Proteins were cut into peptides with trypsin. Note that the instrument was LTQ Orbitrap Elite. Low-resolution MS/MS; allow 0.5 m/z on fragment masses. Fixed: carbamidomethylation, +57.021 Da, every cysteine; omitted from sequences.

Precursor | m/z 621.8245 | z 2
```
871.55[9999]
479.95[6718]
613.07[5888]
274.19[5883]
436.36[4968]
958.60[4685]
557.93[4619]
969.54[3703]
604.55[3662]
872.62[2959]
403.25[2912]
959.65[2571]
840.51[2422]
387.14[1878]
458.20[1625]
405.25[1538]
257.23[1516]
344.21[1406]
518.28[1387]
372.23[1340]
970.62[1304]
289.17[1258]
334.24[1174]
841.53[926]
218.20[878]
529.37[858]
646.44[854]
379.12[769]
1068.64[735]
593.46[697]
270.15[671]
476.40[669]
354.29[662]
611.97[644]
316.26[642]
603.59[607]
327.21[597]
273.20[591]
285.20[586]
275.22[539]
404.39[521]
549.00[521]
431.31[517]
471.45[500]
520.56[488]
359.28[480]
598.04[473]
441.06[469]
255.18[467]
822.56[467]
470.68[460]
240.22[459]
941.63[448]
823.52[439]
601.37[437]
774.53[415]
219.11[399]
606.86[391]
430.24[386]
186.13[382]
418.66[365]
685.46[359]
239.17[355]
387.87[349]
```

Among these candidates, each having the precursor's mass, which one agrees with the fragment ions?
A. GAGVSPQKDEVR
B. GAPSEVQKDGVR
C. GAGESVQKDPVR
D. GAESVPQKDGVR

Chosen: A (GAGVSPQKDEVR). Matched ions (b and y): 19 for A, 5 for B, 11 for C and 5 for D.

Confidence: 0.99
Identified fragments: {"186.13": "b3", "257.23": "a4 or y2-17", "274.19": "y2", "285.20": "b4", "344.21": "a5", "354.29": "b5-18", "372.23": "b5", "387.87": "y6(2+)", "403.25": "y3", "404.39": "y3+i", "436.36": "y7(2+)", "479.95": "y8(2+)", "518.28": "y4", "529.37": "y9(2+)", "557.93": "y10(2+)", "593.46": "y11(2+)", "613.07": "p-18(2+)", "646.44": "y5", "774.53": "y6", "822.56": "b9-18", "840.51": "b9", "841.53": "b9+i", "871.55": "y7", "872.62": "y7+i", "958.60": "y8", "959.65": "y8+i", "969.54": "b10", "970.62": "b10+i", "1068.64": "b11"}